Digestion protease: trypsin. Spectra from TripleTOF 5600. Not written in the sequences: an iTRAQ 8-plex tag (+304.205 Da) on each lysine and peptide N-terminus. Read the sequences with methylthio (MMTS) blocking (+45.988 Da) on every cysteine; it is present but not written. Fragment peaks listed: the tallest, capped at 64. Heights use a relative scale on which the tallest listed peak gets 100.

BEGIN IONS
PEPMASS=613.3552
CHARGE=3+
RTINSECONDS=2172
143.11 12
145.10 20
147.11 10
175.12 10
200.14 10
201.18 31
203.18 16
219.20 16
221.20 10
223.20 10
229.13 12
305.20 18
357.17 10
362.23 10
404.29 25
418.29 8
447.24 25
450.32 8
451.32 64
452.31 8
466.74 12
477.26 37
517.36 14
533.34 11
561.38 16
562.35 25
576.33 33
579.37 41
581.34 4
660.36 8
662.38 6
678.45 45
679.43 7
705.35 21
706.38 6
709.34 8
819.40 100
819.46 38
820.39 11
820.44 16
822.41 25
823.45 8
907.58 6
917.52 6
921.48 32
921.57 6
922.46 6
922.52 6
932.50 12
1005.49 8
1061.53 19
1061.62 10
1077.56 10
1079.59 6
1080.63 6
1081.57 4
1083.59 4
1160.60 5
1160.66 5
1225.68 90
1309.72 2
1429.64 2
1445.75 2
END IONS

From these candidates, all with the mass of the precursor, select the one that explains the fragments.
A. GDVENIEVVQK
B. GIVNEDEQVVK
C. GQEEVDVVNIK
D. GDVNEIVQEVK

Choice A, GDVENIEVVQK. Matches (b and y ions) = 9 for A, 3 for B, 4 for C and 6 for D.

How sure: 99%
Interpreted peaks:
451.32,y1
477.26,b2
562.35,y2-NH3
576.33,b3
579.37,y2
678.45,y3
819.40,b5
932.50,b6
1061.53,b7
1160.60,b8